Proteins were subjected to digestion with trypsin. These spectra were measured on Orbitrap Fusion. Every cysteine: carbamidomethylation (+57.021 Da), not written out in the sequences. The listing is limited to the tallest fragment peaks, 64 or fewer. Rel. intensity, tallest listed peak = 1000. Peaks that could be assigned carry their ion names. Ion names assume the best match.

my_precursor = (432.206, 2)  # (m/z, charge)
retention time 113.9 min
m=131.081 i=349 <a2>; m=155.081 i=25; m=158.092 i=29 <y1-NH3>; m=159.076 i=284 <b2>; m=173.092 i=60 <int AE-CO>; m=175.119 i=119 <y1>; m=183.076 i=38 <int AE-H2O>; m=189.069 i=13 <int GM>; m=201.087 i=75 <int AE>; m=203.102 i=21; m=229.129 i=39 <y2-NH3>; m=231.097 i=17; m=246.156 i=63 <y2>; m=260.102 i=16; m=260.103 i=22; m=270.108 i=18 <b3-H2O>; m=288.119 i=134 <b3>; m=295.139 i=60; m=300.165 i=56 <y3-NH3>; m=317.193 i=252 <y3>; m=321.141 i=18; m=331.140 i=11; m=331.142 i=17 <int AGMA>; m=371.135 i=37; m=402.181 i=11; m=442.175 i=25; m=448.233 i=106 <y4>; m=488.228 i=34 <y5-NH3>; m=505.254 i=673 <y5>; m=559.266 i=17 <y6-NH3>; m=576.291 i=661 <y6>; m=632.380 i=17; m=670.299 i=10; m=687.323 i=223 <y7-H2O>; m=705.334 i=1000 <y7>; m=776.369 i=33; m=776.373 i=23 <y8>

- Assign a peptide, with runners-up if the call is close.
  SAEAGMAAR - 99%

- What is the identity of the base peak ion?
  That peak, m/z 705.334, is y7: the last 7 residues (EAGMAAR), charge 1+.

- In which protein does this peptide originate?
  Fructose-bisphosphate aldolase (fbaA, A0A857A546), residues 317 to 325; the same sequence is also encoded elsewhere (other genes: 3).

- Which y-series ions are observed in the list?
  y1, y2, y3, y4, y5, y6, y7 and y8.